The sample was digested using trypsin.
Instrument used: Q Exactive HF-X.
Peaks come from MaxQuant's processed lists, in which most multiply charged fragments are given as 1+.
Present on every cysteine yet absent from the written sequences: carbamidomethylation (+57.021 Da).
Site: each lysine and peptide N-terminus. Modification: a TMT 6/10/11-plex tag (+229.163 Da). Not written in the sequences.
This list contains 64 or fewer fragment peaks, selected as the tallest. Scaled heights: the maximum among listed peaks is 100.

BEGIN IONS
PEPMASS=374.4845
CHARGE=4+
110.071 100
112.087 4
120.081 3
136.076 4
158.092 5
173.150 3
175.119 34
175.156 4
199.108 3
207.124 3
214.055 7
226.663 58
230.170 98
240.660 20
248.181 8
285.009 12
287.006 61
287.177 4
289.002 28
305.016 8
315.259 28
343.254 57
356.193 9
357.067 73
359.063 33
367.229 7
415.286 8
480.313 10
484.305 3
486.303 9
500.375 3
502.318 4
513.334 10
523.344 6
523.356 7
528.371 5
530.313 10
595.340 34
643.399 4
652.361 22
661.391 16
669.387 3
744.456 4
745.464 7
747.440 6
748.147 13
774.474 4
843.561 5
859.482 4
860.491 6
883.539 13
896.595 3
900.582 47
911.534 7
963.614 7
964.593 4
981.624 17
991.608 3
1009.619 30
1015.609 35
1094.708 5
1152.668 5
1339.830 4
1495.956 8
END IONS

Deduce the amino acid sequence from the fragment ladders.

The precursor sits at m/z 374.4845 with charge 4+, so the neutral mass is 1493.909 Da.

The y ladder begins at 19.018 (water plus a proton) and is read from the C-terminus:
y1 175.119: +156.101 = R
y 486.303: +311.184 = a gap, not read here
y 843.561: +357.258 = K(+229.16)
y 900.582: +57.021 = G
y 1015.609: +115.027 = tentatively D
y 1152.668: +137.059 = H
From the end of the y ladder to the whole peptide (MH+): 342.25 = L/I with the terminal +229.16

b series, read from the N-terminus, starting from a proton (1.007):
b1 343.254: +342.247 = L/I with the terminal +229.16
b2 480.313: +137.059 = H
b3 595.340: +115.027 = tentatively D
b4 652.361: +57.021 = G
b5 1009.619: +357.258 = K(+229.16)

Putting the steps together: LH[115.027]GK[311.184]R. This is not a full sequence. L is written for L/I.

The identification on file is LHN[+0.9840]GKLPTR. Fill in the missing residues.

- N[+0.9840]: calculated 115.027, observed 115.027
- LPT: calculated 311.185, observed 311.184
Whole peptide: calculated 1493.908 Da, measured 1493.909.

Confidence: very strong, 99%
What each peak is: 110.071 H immonium, 112.087 R-NH3 immonium, 158.092 y1-NH3, 175.119 y1, 199.108 int(PT), 230.170 cleaved tag, 240.660 b2(2+), 315.259 a1, 343.254 b1, 356.193 y3-NH3, 415.286 int(GK), 480.313 b2, 486.303 y4, 528.371 int(GKL), 530.313 int(N[+0.9840]GK), 595.340 b3, 643.399 int(N[+0.9840]GKL), 652.361 b4, 843.561 y5, 900.582 y6, 981.624 a5, 991.608 b5-H2O, 1009.619 b5, 1015.609 y7, 1152.668 y8